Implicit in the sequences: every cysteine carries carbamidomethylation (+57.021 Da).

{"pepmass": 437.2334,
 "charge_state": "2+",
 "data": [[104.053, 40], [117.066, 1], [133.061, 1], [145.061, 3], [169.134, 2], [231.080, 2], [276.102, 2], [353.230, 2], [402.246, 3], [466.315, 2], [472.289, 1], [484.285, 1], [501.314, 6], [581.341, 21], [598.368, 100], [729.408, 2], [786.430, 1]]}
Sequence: SGMPVRLN
Match confidence: 0.99
Alternatives: none in contention
Error: -1.8 ppm | Backbone bonds with an ion: 6 of 7 | Source protein: Probable L,D-transpeptidase YbiS (ybiS, P0AAY0) | Protein positions: 299-306 | Taxon: Escherichia coli | Measured neutral mass: 872.452 Da | Stretches of unproven order: R6-L7
Peak labels: 133.061 y1; 402.246 y3; 501.314 y4; 598.368 y5; 729.408 y6; 786.430 y7; 145.061 b2; 276.102 b3; 484.285 y4-NH3; 581.341 y5-NH3; 117.066 a2; 353.230 internal-PVR; 466.315 internal-PVRL; 104.053 imm. M

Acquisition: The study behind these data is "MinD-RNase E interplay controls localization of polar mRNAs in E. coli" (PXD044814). Sample source (organism): Escherichia coli. The study asks which proteins localize E. coli mRNAs to the cell poles. Polar transcripts tagged with MS2 binding sites, or an untagged binding-site control, were expressed in a minicell-producing strain. Proteins bound to MS2-GFP were pulled down from purified minicells with anti-GFP and identified by LC-MS/MS. Digestion of the proteins employed trypsin. Note that the instrument was Q Exactive Plus. Fragment m/z values are singly charged equivalents where a charge could be assigned, and as recorded otherwise.